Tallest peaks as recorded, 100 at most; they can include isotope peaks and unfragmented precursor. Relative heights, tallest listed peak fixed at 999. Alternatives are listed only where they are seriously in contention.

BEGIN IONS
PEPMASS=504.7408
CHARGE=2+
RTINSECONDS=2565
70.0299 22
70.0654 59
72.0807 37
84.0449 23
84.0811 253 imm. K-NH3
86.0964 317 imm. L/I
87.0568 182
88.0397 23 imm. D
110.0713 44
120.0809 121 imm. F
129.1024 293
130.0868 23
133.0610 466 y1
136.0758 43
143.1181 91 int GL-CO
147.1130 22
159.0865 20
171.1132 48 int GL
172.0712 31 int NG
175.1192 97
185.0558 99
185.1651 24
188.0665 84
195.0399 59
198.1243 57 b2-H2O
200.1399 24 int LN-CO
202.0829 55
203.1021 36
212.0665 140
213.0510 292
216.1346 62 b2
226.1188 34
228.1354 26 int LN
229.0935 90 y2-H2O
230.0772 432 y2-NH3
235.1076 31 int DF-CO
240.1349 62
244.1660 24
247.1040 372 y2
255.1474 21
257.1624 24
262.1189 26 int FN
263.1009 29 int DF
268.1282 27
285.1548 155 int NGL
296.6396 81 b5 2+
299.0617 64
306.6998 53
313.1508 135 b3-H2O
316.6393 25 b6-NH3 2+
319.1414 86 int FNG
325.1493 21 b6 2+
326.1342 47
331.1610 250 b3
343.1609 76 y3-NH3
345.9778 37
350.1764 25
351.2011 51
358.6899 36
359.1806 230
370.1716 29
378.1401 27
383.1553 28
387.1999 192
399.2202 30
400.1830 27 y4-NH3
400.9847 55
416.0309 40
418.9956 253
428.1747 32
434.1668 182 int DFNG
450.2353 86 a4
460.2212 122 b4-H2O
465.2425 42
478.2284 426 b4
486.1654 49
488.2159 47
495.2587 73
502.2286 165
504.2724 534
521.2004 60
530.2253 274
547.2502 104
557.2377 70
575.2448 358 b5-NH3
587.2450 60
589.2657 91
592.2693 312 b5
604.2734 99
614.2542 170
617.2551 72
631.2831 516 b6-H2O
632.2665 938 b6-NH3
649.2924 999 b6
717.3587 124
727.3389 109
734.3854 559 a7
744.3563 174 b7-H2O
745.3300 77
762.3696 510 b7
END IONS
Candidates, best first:
1. KSDFNGLNN 99%
Modifications: none; Molecular formula: C42H65N13O16; Calculated monoisotopic mass: 1007.4672 Da; Precursor error: -0.2 ppm; Share of listed intensity explained: 62%; Protein match: Decorin (Dcn, P28654); Location: 162-170; Species: Mus musculus; Precursor neutral mass: 1007.467 Da

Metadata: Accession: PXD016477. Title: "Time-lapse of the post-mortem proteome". This sample is of Mus musculus origin. The protease used was trypsin. MS/MS acquired on Q Exactive.